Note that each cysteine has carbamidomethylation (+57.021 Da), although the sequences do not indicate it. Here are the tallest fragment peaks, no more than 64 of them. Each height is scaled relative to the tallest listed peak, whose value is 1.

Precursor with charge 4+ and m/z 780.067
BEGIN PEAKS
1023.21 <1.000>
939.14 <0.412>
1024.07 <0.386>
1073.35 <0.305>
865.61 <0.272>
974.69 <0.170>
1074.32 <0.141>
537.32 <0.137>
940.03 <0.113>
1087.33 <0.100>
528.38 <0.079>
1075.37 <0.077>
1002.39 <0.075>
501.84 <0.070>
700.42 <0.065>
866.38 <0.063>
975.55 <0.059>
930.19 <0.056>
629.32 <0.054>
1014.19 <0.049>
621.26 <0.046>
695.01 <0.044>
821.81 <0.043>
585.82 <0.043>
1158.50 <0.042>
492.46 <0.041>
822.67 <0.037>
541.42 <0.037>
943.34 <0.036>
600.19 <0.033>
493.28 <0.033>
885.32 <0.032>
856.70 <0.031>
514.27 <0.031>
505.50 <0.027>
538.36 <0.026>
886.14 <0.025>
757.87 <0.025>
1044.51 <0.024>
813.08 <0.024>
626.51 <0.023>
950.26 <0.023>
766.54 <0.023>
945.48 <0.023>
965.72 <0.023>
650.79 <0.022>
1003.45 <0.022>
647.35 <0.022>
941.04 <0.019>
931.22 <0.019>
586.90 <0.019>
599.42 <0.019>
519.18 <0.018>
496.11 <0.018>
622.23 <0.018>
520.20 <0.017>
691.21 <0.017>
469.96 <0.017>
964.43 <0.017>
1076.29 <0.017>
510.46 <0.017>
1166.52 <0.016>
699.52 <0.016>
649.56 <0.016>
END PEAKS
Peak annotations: 629.32 (y5); 865.61 (y15 2+); 939.14 (y16 2+ +F); 974.69 (y17 2+ +A); 1023.21 (y18 2+ +P); 1087.33 (y20 2+ +GA); 600.19 (b5); 945.48 (b8 +ESE); 1002.39 (b9 +G); 1073.35 (b10 +A); 537.32 (b10 2+); 1003.45 (b9 13C); 1074.32 (b10 13C)
Proposed peptide: DAHEM(+15.99)ESEGAPAFSEDTTDSDIHHSEEK
Match probability: 99%
Modified residues: oxidation on M5
Formula: C126H185N35O56S
Calculated mass: 3116.2425 Da
Bond coverage: 8 of 27
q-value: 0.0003
Protein: Uncharacterized protein (Bd1327, Q6MND1)
Residues: 87-114
Observed mass: 3116.239 Da
Stretches of unproven order: D1-M5, E6-E8, S14-H23, H24-K28

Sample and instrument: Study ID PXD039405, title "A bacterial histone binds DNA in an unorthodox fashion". Sample conditions: organism: Bdellovibrio bacteriovorus; material: cells; extract: sucrose gradient top fraction (soluble cytosolic proteins); method: LTQ Orbitrap Velos, CID, 120 min stepped gradient. Digestion was done with trypsin. Fragmented by CID. Fragment tolerance: 0.5 m/z.